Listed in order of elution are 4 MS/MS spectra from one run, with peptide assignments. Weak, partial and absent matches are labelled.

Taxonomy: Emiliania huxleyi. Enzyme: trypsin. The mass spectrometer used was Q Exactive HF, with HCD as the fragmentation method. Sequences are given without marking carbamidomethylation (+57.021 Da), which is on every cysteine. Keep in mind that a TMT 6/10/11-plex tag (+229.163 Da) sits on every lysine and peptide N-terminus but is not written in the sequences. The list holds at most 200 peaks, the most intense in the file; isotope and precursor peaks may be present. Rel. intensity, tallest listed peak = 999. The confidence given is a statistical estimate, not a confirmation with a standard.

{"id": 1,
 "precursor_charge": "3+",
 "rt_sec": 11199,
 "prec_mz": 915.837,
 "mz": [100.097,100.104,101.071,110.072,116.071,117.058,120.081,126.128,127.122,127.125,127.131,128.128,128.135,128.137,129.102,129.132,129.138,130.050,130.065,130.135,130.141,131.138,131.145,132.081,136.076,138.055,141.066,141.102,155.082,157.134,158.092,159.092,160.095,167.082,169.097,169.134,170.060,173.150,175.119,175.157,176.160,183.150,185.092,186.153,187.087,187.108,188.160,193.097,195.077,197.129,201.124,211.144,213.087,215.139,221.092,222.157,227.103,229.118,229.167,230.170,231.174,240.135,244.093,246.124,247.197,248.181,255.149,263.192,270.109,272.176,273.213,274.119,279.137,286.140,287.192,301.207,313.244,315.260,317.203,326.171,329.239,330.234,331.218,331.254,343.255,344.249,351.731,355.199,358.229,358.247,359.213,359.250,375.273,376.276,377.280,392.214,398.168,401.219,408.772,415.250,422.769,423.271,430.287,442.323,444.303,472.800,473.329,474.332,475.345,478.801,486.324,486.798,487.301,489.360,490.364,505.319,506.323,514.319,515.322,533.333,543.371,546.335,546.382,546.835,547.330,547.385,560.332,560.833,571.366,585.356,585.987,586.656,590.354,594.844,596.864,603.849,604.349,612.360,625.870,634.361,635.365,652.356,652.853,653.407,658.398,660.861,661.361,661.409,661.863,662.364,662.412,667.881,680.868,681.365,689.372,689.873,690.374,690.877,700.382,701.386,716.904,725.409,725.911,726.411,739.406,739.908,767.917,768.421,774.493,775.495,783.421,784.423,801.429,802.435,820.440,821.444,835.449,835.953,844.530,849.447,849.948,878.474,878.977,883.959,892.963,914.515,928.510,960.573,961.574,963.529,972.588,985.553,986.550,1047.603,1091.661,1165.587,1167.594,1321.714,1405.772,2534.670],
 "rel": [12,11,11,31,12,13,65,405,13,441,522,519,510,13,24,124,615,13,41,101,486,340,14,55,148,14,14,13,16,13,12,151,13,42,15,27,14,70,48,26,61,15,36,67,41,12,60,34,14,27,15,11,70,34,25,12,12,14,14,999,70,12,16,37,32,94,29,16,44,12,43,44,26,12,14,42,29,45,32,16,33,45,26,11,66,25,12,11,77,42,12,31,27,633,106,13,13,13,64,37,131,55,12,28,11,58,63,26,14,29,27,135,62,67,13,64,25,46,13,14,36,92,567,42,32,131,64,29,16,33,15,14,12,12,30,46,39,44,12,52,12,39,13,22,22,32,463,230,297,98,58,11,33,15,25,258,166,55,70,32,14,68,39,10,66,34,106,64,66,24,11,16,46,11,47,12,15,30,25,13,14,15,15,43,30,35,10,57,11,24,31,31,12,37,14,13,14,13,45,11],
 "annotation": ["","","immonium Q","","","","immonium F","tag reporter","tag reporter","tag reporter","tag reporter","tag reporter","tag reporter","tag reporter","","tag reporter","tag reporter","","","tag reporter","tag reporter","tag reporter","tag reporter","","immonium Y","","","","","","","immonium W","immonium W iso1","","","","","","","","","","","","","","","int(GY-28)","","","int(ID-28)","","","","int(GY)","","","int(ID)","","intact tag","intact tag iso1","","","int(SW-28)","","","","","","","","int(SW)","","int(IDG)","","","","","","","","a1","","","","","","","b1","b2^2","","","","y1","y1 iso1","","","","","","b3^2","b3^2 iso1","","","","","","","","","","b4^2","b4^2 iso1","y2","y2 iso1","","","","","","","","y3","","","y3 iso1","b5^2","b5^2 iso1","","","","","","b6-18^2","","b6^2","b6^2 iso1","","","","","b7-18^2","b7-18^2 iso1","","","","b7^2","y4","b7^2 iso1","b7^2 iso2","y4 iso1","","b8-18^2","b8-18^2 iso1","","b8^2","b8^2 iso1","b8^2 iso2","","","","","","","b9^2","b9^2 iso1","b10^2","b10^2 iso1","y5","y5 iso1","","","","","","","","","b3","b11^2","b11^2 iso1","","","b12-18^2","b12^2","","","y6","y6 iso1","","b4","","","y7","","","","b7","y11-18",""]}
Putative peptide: QKEQFSDGVGYSWIDGLK as its M+1 isotope [0.99]
Matched intensity: 75%
Cleavages seen: 17 of 17

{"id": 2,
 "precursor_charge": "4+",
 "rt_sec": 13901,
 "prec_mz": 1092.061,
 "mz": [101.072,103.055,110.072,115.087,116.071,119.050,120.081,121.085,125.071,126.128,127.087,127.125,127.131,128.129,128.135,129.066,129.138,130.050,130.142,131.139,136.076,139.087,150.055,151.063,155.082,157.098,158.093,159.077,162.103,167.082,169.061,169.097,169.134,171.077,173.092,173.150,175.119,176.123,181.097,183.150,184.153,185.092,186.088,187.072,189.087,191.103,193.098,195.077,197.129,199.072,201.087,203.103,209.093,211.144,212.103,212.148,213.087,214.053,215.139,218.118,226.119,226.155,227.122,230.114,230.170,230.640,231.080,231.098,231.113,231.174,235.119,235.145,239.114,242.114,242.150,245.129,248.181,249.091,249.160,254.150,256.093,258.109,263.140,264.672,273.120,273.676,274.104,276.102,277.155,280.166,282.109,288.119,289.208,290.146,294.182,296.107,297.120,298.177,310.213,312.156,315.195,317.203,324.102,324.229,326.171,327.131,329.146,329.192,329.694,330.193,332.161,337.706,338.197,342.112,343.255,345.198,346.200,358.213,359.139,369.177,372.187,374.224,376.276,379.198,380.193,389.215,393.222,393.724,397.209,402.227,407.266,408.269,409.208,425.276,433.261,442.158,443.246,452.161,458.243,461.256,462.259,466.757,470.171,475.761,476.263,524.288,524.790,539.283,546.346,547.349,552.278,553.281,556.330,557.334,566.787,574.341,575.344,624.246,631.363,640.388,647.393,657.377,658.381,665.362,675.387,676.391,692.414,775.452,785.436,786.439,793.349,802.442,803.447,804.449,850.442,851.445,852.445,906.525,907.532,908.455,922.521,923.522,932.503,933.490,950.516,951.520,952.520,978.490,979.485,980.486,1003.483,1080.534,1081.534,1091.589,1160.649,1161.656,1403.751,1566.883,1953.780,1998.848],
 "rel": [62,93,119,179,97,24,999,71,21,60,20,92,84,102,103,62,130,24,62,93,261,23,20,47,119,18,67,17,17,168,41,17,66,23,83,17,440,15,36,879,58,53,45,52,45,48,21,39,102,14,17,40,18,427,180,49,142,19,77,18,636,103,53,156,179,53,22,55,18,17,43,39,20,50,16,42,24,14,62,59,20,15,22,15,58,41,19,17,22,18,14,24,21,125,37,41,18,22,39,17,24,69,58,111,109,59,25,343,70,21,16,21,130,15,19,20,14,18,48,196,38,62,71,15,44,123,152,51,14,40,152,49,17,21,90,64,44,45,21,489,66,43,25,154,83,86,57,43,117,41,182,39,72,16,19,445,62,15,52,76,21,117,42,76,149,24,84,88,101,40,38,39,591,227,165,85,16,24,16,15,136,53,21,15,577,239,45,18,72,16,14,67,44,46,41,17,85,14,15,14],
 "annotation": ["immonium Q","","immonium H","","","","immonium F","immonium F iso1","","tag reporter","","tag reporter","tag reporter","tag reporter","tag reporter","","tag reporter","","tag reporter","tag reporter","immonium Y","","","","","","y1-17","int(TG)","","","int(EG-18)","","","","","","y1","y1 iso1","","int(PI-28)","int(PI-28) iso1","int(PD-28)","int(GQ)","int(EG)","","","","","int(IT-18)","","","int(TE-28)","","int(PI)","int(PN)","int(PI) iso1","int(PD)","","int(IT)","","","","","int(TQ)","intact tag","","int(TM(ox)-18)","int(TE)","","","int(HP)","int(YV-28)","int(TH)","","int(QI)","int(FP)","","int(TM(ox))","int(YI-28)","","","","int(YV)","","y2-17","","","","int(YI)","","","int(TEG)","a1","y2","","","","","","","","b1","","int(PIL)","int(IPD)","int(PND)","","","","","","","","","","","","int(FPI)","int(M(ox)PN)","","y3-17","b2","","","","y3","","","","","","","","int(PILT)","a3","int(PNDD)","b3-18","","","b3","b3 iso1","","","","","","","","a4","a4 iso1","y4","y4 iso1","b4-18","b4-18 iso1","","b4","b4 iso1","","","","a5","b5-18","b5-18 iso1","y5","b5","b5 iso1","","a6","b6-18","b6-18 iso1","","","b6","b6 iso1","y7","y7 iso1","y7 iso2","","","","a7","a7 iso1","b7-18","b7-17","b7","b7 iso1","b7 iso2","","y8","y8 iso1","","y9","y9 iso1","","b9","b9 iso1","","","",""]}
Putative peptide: SGSITQFPILTM(ox)PNDDITHPIPDLTGYITEGQIYVDR as its M+2 isotope [0.80]

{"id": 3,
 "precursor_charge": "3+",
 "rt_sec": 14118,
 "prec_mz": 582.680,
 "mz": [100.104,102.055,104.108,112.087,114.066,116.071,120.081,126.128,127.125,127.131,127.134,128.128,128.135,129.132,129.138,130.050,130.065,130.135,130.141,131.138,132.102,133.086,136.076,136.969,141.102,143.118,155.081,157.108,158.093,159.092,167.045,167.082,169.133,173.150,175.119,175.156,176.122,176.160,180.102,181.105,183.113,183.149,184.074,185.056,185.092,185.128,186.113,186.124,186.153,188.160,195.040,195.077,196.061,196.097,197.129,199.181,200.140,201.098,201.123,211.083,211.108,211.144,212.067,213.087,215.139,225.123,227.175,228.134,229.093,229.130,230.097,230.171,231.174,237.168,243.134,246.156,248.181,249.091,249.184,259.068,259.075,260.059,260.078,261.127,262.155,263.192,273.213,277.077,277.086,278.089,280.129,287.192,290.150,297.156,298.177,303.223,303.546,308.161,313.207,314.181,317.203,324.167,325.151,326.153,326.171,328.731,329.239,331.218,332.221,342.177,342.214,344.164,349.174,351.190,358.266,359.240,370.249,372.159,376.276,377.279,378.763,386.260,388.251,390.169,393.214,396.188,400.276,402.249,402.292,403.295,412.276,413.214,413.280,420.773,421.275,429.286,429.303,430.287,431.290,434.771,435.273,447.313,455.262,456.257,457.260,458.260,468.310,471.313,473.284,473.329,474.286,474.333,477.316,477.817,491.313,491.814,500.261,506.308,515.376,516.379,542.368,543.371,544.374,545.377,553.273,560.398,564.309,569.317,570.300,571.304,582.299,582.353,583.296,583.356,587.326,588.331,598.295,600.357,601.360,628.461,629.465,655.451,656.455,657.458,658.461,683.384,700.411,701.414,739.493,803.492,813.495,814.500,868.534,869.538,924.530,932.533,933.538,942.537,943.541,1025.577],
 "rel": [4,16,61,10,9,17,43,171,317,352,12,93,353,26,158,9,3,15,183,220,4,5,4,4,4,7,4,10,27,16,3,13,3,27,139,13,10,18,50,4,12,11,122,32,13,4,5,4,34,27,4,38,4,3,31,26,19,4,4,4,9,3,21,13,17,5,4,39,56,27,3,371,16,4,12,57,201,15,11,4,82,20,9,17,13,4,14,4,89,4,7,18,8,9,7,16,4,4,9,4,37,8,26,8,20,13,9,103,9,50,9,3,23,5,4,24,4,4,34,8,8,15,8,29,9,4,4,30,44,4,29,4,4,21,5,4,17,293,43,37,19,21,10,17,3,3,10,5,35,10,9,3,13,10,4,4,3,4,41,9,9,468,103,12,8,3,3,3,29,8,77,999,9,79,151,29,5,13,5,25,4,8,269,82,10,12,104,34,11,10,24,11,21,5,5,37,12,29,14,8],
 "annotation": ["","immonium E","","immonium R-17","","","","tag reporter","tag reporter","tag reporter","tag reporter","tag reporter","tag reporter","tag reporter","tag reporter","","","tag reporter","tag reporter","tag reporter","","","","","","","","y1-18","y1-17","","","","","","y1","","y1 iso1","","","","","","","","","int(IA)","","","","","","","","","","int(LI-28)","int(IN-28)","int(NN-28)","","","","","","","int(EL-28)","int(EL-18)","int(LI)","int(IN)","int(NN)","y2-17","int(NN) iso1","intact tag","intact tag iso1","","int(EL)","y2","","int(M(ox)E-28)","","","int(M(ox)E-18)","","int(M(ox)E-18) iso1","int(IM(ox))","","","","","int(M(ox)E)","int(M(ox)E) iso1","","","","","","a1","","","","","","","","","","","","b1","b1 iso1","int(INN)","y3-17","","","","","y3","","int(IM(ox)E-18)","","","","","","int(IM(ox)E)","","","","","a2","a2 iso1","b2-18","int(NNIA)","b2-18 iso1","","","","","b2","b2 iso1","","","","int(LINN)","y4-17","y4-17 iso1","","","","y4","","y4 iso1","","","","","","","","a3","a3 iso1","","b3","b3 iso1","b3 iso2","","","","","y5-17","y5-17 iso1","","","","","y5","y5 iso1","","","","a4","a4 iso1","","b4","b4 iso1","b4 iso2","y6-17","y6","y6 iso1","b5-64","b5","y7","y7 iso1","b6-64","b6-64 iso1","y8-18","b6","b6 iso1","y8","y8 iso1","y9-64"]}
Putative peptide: TVLIM(ox)ELINNIAR as its M+1 isotope [0.99]
Matched intensity: 66%
Cleavages seen: 12 of 12

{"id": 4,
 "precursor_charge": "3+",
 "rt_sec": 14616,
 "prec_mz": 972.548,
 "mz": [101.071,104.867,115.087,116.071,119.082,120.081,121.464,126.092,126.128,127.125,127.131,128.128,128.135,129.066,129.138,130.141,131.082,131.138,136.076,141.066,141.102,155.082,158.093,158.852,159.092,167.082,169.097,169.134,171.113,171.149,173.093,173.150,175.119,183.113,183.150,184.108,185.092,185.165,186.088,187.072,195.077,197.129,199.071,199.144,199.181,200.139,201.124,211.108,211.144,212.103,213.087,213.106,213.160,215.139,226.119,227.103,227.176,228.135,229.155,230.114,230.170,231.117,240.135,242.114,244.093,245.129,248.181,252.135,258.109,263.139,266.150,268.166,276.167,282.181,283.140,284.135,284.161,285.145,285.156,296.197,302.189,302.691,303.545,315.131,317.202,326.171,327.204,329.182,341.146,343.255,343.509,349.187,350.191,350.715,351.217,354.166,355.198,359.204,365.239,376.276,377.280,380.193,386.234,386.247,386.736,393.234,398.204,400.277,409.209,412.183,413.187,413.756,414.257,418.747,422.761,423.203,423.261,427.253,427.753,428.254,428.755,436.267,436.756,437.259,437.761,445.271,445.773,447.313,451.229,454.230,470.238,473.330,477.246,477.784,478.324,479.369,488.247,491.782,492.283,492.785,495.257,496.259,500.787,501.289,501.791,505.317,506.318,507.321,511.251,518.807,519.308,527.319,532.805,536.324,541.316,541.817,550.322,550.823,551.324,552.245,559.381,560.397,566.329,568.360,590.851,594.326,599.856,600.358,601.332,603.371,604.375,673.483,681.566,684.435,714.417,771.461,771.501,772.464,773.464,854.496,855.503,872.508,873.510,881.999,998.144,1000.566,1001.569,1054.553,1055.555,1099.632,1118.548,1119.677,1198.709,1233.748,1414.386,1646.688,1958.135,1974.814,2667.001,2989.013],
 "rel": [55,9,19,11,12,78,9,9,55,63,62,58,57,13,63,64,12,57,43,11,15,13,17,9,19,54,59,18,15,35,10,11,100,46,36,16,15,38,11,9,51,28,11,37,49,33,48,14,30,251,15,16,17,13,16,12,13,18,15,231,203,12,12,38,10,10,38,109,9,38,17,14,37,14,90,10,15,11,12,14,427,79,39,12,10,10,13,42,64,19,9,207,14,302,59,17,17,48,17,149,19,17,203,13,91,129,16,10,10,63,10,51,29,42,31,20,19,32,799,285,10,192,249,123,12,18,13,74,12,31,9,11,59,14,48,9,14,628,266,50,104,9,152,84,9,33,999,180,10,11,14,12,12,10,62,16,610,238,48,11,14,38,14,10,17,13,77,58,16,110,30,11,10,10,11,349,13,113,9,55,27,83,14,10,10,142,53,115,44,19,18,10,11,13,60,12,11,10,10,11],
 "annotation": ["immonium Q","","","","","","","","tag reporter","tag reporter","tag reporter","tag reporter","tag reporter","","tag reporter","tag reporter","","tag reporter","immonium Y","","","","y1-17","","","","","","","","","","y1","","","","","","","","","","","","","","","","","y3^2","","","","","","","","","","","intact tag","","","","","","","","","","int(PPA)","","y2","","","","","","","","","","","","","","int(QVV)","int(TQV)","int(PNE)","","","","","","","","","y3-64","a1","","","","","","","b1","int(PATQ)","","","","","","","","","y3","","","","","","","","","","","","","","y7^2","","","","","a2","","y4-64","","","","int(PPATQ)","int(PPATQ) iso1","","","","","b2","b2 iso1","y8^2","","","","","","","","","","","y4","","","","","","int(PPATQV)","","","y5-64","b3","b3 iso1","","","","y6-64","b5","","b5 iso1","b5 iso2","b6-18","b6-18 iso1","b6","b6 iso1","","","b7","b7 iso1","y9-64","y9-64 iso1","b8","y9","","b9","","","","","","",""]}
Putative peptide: YLPPATQVVLISATLPNEILEM(ox)TR as its M+1 isotope [0.99]
Matched intensity: 33%
Cleavages seen: 15 of 23